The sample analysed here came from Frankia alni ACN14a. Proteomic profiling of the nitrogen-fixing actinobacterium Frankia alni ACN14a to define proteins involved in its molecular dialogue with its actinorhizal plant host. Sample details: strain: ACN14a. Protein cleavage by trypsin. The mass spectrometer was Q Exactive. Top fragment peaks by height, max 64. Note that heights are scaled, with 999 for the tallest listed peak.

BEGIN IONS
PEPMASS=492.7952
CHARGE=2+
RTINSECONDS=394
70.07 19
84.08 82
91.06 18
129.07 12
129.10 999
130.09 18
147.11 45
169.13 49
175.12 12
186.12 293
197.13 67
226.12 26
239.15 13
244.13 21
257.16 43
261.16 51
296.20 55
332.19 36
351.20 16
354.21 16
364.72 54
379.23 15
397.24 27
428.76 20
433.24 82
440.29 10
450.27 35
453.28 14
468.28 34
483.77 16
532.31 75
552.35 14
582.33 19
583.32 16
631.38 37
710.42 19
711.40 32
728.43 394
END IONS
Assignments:
mz,ion
70.07,immonium P
84.08,immonium K-17
129.07,b2
129.10,y1-18
130.09,y1-17
147.11,y1
239.15,b3-18
244.13,y2-17
257.16,b3
261.16,y2
296.20,PVV internal
332.19,y3
354.21,b4
364.72,y7^2+
397.24,PVVT internal
428.76,y8^2+
433.24,y4
453.28,b5
468.28,PVVTA internal
532.31,y5
552.35,b6
582.33,PVVTAN internal
631.38,y6
710.42,y7-18
711.40,y7-17
728.43,y7
Leading candidate: AGKPVVTANK (99%)
PTMs: none
Formula: C43H77N13O13
Precursor error: -0.5 ppm
Matched intensity: 80%
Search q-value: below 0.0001
Observed mass: 983.576 Da